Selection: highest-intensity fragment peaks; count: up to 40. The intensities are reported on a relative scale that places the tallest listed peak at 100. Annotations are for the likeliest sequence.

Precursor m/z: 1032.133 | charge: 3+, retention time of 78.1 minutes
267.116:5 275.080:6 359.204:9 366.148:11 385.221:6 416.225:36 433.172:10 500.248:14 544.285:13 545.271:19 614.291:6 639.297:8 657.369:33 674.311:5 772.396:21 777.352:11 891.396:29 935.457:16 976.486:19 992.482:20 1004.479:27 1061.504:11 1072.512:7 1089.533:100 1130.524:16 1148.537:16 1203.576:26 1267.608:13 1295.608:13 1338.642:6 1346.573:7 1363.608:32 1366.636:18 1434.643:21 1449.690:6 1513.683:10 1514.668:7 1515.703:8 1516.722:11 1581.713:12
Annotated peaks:
* 359.204 = y3
* 416.225 = y4
* 544.285 = y5
* 657.369 = y6
* 772.396 = y7
* 935.457 = y8
* 992.482 = y9
* 1089.533 = y10
* 545.271 = y10++
* 1203.576 = y11
* 1363.608 = y12
* 1434.643 = y13
* 1581.713 = y14
* 385.221 = b3
* 500.248 = b4
* 614.291 = b5
* 777.352 = b6
* 891.396 = b7
* 1004.479 = b8
* 1061.504 = b9
* 1148.537 = b10
* 1295.608 = b11
* 1366.636 = b12
* 1513.683 = b13
* 1072.512 = y10-NH3
* 1346.573 = y12-NH3
* 1130.524 = b10-H2O
* 639.297 = b11-H2O++
* 976.486 = a8
* 1267.608 = a11
* 1338.642 = a12
* 275.080 = int C(cam)N
* 366.148 = int FAM(ox)
* 433.172 = int PGYD
* 674.311 = int PGYDLQ
Putative peptide: RLDDNYNIGSFAM(ox)FAC(cam)NPGYDLQGPSR
Probability correct: 0.99
Bond coverage: 22 of 26

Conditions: The sample was sourced from Dreissena polymorpha. The digesting enzyme was trypsin. Instrument for these spectra: Q Exactive HF.